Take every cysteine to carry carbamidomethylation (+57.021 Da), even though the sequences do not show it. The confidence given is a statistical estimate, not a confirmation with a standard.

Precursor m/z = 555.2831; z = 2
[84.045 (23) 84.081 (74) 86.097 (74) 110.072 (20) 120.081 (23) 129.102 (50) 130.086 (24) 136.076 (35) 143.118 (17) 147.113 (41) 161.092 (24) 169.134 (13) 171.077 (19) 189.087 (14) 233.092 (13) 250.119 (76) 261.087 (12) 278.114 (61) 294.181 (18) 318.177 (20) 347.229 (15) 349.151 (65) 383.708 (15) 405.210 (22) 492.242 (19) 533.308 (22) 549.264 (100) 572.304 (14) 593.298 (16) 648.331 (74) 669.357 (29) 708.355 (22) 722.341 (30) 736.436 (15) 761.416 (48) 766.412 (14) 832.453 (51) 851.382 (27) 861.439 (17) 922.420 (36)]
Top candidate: NYALVGSSGGGK
Estimated confidence: secure
Could also be: nothing close
Calculated mass: 1108.5513 Da | Matched intensity: 65% | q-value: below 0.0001 | Precursor neutral mass: 1108.552 Da
Fragment assignments:
m/z 84.081: immonium K-NH3
m/z 86.097: immonium L/I
m/z 129.102: y1-H2O
m/z 130.086: y1-NH3
m/z 136.076: immonium Y
m/z 147.113: y1
m/z 250.119: a2
m/z 261.087: b2-NH3
m/z 278.114: b2
m/z 318.177: y4
m/z 349.151: b3
m/z 405.210: y5
m/z 492.242: y6
m/z 549.264: y7
m/z 648.331: y8
m/z 761.416: y9
m/z 832.453: y10
Likely also present: TSAEEMDSLK [z=2] - b2 189.087, y3 347.229, y5 593.298, y6 722.341, y7 851.382, y8 922.420

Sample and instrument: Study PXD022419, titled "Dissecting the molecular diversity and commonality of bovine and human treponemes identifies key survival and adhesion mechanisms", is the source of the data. Experimental condition: organism: Treponema phagedenis; material: cell pellet. Cleaved with trypsin. Acquisition instrument: Q Exactive.